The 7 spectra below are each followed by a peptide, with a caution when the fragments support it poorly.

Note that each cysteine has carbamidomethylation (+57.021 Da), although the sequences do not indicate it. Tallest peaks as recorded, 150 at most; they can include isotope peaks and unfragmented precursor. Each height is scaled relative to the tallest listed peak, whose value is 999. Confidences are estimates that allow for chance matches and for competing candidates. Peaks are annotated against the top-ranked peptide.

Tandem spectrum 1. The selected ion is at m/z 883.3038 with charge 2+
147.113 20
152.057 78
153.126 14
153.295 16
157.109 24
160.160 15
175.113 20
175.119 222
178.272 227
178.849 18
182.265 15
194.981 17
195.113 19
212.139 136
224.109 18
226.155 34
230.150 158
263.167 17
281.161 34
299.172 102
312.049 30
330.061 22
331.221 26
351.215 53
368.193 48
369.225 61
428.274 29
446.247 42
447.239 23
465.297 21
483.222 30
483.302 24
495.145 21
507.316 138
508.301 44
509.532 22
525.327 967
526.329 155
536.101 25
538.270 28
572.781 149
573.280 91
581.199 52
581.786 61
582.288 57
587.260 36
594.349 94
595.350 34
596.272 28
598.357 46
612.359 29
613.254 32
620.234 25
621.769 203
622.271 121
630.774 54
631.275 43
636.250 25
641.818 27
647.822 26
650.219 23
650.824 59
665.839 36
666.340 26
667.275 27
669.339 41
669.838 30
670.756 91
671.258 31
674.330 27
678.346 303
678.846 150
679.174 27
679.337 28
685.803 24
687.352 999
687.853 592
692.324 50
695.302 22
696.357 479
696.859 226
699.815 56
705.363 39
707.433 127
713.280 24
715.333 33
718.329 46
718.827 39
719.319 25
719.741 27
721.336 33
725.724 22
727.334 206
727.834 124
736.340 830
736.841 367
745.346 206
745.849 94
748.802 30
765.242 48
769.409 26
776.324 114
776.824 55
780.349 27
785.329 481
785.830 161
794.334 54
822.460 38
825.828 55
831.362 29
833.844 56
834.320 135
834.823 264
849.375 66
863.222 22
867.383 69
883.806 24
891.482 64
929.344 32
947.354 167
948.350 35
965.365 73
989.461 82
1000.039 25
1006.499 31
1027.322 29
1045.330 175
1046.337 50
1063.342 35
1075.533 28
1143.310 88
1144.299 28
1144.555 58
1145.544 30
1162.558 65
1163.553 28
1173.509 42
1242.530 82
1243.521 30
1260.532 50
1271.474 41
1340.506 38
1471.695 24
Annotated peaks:
175.119	y1 +R
331.221	y2 +R
428.274	y3 +P
525.327	y4 +P
692.324	y5 +S[Phospho]
230.150	b2 +TK
679.174	b5 +S[Phospho]S[Phospho]D
157.109	y1-H2O
507.316	y4-H2O
508.301	y4-NH3
594.349	y5-H3PO4
707.433	y6-H3PO4
822.460	y7-H3PO4
989.461	y8-H3PO4
1271.474	y10-H3PO4
636.250	y10-H3PO4++
719.741	y11-H3PO4++
212.139	b2-H2O
299.172	b3-H3PO4
581.199	b5-H3PO4
863.222	b7-H3PO4
1143.310	b9-H3PO4
834.320	prec-H3PO4++
351.215	int. PPR
526.329	y4 isotope
595.350	y5-H3PO4 isotope
834.823	prec-H3PO4++ isotope
1144.299	b9-H3PO4 isotope
Candidates: {"TKS[Phospho]S[Phospho]DS[Phospho]DLS[Phospho]PPRR": "secure"}
Modifications: phosphorylation on S3, phosphorylation on S4, phosphorylation on S6 and phosphorylation on S9 | Molecular formula: C58H104N20O35P4 | Stretches of unproven order: T1-K2, S3-D5, S6-L8

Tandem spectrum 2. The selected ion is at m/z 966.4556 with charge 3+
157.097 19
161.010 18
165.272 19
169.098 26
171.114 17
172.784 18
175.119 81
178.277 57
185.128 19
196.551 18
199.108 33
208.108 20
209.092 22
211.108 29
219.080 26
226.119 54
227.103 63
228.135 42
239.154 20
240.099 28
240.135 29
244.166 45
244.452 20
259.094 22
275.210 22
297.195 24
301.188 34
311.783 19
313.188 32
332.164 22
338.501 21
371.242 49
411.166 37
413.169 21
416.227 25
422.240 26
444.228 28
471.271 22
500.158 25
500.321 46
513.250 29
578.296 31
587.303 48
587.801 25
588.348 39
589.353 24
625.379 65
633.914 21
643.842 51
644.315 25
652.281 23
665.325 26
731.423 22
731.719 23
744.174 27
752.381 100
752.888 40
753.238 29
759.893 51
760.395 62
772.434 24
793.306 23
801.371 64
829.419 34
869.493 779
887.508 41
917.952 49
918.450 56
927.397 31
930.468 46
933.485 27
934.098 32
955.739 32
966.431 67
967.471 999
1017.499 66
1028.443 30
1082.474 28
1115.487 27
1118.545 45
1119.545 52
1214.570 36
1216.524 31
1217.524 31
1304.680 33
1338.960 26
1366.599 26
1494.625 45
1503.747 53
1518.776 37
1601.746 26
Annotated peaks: no assignments
Candidates: not identified

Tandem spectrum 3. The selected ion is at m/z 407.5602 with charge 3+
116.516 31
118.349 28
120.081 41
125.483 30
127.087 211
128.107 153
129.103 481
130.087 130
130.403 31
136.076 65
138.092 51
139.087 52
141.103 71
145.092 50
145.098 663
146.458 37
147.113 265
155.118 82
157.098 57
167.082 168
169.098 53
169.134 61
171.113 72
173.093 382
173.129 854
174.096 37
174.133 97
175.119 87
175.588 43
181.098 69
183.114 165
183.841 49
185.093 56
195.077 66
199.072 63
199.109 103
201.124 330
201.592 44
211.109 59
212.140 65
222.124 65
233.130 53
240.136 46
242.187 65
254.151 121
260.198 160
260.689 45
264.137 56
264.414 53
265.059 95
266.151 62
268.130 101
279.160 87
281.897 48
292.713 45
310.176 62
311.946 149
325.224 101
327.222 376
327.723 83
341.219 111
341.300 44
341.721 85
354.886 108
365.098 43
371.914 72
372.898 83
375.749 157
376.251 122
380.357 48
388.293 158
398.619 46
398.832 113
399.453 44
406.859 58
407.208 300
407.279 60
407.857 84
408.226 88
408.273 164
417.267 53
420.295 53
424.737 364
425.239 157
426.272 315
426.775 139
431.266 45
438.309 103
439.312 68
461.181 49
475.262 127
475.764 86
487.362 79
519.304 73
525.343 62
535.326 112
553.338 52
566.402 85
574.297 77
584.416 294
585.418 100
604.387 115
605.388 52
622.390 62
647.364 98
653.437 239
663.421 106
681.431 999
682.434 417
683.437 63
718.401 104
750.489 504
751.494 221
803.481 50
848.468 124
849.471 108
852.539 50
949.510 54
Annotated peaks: no assignments
Candidates: unassigned

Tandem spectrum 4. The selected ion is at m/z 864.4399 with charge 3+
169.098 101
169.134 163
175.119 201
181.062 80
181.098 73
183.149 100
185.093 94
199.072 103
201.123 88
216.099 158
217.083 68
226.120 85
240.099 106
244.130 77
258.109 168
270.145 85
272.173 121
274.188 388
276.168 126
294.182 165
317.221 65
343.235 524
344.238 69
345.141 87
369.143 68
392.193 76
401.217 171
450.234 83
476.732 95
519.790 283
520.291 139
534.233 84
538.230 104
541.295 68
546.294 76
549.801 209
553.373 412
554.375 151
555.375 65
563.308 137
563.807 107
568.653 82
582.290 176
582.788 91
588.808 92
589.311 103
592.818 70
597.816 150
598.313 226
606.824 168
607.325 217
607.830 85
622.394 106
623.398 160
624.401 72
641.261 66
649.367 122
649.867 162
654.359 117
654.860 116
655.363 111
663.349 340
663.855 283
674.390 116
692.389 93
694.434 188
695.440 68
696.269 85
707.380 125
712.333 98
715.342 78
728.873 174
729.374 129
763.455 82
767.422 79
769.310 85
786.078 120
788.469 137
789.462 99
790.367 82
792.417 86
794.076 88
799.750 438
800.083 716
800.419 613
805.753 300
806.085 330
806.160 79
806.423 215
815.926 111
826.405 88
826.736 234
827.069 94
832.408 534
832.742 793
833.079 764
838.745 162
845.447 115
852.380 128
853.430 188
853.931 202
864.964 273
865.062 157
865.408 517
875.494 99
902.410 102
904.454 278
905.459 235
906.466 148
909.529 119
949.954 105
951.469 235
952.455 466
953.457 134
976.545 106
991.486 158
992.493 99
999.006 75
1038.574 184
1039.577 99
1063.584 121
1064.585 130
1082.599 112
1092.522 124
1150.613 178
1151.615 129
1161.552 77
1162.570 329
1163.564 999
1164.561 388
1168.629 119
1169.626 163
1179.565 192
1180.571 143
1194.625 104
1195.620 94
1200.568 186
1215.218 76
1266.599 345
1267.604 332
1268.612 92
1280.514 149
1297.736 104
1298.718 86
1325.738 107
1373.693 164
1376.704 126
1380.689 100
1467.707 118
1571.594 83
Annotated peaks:
343.235	y3 +PVK
553.373	y5 +PL
904.454	y8 +PSS[Phospho]
991.486	y9 +S
1092.522	y10 +T
1179.565	y11 +S
1266.599	y12 +S
623.398	b6
694.434	b7 +A
909.529	b9 +SQ
1038.574	b10 +E
519.790	b10++
563.308	b11++ +S
606.824	b12++ +S
1325.738	b13 +L
622.394	y6-H3PO4
790.367	y7-NH3
1161.552	y11-H2O
541.295	y11-H3PO4++
1168.629	y12-H3PO4
169.098	b2-NH3
763.455	b8-H2O
1194.625	b12-H2O
597.816	b12-H2O++
598.313	b12-NH3++
654.359	b13-H2O++
792.417	b16-NH3++
1297.736	a13
345.141	int. SQE
344.238	y3 isotope
520.291	b10++ isotope
554.375	y5 isotope
555.375	y5 2nd isotope
563.807	b11++ isotope
607.325	b12++ isotope
607.830	b12++ 2nd isotope
624.401	b6 isotope
654.860	b13-H2O++ isotope
655.363	b13-H2O++ 2nd isotope
695.440	b7 isotope
905.459	y8 isotope
906.466	y8 2nd isotope
992.493	y9 isotope
1039.577	b10 isotope
1169.626	y12-H3PO4 isotope
1180.571	y11 isotope
1195.620	b12-H2O isotope
1267.604	y12 isotope
1268.612	y12 2nd isotope
1298.718	a13 isotope
Candidates: {"KGRPALASQESSLSSTSPSS[Phospho]PLPVK": "probable", "KGRPALASQESSLSSTSPS[Phospho]SPLPVK": "outside chance"}
Modifications: phosphorylation on S20 | Molecular formula: C107H184N31O41P | Stretches of unproven order: K1-L6, S8-Q9, P18-S20, P21-L22, P23-K25

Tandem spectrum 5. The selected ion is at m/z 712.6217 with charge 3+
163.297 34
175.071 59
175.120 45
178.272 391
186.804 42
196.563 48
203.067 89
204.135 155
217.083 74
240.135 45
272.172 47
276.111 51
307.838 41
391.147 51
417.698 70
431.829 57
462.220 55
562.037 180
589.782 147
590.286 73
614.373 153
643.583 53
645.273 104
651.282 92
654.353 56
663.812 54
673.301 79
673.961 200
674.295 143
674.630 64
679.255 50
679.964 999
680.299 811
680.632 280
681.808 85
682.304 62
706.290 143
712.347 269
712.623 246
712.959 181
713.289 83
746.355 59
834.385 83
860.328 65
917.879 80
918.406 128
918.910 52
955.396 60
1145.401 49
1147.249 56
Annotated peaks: no assignments
Candidates: not identified

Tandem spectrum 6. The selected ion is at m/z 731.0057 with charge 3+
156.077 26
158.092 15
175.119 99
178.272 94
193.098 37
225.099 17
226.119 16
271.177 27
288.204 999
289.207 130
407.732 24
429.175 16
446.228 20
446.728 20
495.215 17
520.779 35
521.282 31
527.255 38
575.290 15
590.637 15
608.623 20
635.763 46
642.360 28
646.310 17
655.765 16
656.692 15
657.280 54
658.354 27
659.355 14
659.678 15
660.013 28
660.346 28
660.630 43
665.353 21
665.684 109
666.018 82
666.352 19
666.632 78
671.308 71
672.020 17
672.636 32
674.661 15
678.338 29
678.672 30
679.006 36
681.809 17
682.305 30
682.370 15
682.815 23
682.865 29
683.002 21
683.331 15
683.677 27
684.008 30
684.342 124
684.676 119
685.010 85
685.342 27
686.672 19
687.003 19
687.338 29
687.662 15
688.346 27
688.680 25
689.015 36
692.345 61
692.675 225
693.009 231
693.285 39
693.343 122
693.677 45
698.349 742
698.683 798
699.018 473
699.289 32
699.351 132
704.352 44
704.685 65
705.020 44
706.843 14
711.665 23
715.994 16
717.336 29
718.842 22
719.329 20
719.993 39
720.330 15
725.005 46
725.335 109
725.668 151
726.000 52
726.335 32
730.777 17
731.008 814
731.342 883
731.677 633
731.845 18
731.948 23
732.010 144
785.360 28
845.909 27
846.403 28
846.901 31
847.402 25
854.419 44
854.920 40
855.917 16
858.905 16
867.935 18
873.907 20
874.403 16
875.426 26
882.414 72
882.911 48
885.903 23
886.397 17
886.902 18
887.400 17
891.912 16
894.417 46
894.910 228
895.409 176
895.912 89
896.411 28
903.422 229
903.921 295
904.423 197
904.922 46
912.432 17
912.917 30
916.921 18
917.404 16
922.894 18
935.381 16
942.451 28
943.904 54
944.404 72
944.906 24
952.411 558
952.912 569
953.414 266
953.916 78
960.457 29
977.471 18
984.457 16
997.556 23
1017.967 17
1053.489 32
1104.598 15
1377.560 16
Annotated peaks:
175.119	y1 +R
288.204	y2 +L
658.354	y6
407.732	y7++ +R
520.779	y9++ +PE
942.451	y15++
1377.560	b11
952.411	b16++
158.092	y1-NH3
271.177	y2-NH3
1053.489	b9-H3PO4
845.909	b15-H3PO4++
903.422	b16-H3PO4++
943.904	b16-NH3++
193.098	a2
698.349	prec-H3PO4+++
725.005	prec-H2O+++
725.335	prec-NH3+++
731.008	prec+++
289.207	y2 isotope
521.282	y9++ isotope
659.355	y6 isotope
698.683	prec-H3PO4+++ isotope
699.018	prec-H3PO4+++ 2nd isotope
699.351	prec-H3PO4+++ 3rd isotope
725.668	prec-NH3+++ isotope
726.000	prec-NH3+++ 2nd isotope
726.335	prec-NH3+++ 3rd isotope
731.342	prec+++ isotope
731.677	prec+++ 2nd isotope
732.010	prec+++ 3rd isotope
846.403	b15-H3PO4++ isotope
846.901	b15-H3PO4++ 2nd isotope
847.402	b15-H3PO4++ 3rd isotope
903.921	b16-H3PO4++ isotope
904.423	b16-H3PO4++ 2nd isotope
904.922	b16-H3PO4++ 3rd isotope
944.404	b16-NH3++ isotope
944.906	b16-NH3++ 2nd isotope
952.912	b16++ isotope
953.414	b16++ 2nd isotope
953.916	b16++ 3rd isotope
Candidates: {"GYSSNYRRS[Phospho]PERPTGDLR": "favoured", "GYSS[Phospho]NYRRSPERPTGDLR": "outside chance", "GYS[Phospho]SNYRRSPERPTGDLR": "outside chance"}

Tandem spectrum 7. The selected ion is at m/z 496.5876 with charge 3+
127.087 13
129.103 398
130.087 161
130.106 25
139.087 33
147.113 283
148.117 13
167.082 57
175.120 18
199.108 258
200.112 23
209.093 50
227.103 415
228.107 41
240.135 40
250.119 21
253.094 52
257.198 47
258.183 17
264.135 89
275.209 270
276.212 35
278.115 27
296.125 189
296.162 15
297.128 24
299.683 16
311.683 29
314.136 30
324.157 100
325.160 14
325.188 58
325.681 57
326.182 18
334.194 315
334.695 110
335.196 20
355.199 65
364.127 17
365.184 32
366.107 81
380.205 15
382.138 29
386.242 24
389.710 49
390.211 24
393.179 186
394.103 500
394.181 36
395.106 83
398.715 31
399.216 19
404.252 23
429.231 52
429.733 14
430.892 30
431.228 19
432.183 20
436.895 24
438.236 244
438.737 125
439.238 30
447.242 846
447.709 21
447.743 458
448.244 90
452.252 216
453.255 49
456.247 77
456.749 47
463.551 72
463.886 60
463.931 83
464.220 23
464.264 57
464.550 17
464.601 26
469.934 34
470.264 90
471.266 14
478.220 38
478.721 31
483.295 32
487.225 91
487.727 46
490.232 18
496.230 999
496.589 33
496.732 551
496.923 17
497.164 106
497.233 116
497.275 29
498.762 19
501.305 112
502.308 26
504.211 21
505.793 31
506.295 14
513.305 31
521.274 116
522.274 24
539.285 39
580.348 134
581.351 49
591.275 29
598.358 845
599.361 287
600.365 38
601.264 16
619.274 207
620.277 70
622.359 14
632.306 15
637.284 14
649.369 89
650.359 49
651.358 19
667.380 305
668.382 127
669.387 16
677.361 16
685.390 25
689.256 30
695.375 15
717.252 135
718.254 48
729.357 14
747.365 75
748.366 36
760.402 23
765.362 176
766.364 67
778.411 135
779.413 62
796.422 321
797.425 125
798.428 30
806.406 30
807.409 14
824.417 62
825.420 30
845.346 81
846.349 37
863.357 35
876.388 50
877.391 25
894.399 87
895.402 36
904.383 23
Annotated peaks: no assignments
Candidates: no peptide assigned

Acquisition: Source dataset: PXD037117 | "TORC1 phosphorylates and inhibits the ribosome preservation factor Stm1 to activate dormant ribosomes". Species listed for the study: Saccharomyces cerevisiae and Homo sapiens. Instrument = Orbitrap Fusion Lumos.